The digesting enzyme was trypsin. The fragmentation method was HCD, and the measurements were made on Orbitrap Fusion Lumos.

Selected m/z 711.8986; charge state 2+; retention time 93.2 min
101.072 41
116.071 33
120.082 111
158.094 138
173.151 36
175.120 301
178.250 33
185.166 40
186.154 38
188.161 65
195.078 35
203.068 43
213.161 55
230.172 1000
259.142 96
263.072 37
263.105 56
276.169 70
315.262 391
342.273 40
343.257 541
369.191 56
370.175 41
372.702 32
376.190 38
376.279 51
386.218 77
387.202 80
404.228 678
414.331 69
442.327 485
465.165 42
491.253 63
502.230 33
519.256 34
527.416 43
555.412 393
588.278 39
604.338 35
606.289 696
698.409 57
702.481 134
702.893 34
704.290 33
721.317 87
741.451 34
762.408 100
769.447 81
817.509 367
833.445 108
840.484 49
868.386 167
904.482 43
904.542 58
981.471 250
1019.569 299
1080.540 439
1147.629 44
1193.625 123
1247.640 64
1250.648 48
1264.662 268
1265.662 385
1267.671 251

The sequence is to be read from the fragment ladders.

Neutral precursor mass: 1421.783 Da, from m/z 711.8986 at charge 2+.

The y ions, taken from the C-terminus, build up from water plus a proton (19.018):
y1 175.120: +156.102 = R
y2 276.169: +101.049 = T
y3 404.228: +128.059 = Q
y4 519.256: +115.028 = D
y5 606.289: +87.033 = S
y6 721.317: +115.028 = D
y7 868.386: +147.069 = F
y8 981.471: +113.085 = L/I
y9 1080.540: +99.069 = V
Intact peptide (MH+) less the final y ion: 342.25 = L/I with the terminal +229.16

b ions, from the N-terminus, starting at a proton (1.007):
b1 343.257: +342.250 = L/I with the terminal +229.16
b2 442.327: +99.070 = V
b3 555.412: +113.085 = L/I
b4 702.481: +147.069 = F
b5 817.509: +115.028 = D
b6 904.542: +87.033 = S
b7 1019.569: +115.027 = D
b8 1147.629: +128.060 = Q
What is left from the last b ion to MH+ less water: 257.15 = maybe R + T; order not shown

(tmt)-IVLFDSDQTR, calculated mass 1421.772 Da, is the peptide that was matched. The steps do not tell L from I, so the letters chosen there are not shown by the ladders.

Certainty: firm
Peak annotations:
y1 175.120
y2 276.169
y3 404.228
y4 519.256
y5 606.289
y6 721.317
y7 868.386
y8 981.471
y9 1080.540
b1 343.257
b2 442.327
b3 555.412
b4 702.481
b5 817.509
b6 904.542
b7 1019.569
b8 1147.629
y1-NH3 158.094
y2-NH3 259.142
y3-H2O 386.218
y3-NH3 387.202
y4-NH3 502.230
y5-H2O 588.278
y6-NH3 704.290
a1 315.262
a2 414.331
a3 527.416
parent-H2O^2 702.893
int VL-CO 185.166
int DS 203.068
int VL 213.161
int FD 263.105
int LFD 376.190
int FDSD 465.165
immonium Q 101.072
immonium F 120.082
intact tag 230.172